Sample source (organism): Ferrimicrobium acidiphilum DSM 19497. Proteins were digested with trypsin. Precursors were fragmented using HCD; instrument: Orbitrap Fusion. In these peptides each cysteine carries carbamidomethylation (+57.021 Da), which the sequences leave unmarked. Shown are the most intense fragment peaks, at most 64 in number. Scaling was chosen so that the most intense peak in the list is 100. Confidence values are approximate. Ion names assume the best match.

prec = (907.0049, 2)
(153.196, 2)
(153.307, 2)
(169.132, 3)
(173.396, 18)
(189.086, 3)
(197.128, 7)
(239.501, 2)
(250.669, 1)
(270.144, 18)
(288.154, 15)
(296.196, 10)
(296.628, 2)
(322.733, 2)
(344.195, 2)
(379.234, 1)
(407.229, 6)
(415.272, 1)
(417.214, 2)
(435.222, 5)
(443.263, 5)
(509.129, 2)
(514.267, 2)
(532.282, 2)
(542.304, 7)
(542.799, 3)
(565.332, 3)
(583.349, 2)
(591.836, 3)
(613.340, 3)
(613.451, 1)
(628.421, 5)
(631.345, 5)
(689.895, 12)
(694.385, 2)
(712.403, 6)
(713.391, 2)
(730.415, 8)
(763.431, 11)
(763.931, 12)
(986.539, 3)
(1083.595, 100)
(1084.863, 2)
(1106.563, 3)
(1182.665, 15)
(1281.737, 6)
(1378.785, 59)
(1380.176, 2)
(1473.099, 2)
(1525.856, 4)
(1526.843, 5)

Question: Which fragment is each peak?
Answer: 628.421 (y6); 986.539 (y9 +GWD); 1083.595 (y10 +P); 542.304 (y10(2+)); 1182.665 (y11 +V); 591.836 (y11(2+)); 1281.737 (y12 +V); 1378.785 (y13 +P); 689.895 (y13(2+)); 1525.856 (y14 +F); 763.431 (y14(2+)); 189.086 (b2 +TS); 288.154 (b3 +V); 435.222 (b4 +F); 532.282 (b5 +P); 631.345 (b6 +V); 730.415 (b7 +V); 270.144 (b3-H2O); 417.214 (b4-H2O); 514.267 (b5-H2O); 613.340 (b6-H2O); 712.403 (b7-H2O); 407.229 (a4); 169.132 (PV-CO internal); 197.128 (PV internal); 296.196 (PVV internal); 344.195 (VFP internal); 443.263 (VFPV internal); 763.931 (y14(2+)+i)

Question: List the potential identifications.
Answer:
  TSVFPVVPGWDLAGIVR	0.99

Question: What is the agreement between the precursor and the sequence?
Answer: The deviation from the calculated m/z of 907.0040 is +1.0 ppm.

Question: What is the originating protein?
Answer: Zinc-type alcohol dehydrogenase-like protein (FEAC_15920, A0A0D8FTQ5), residues 56 to 72.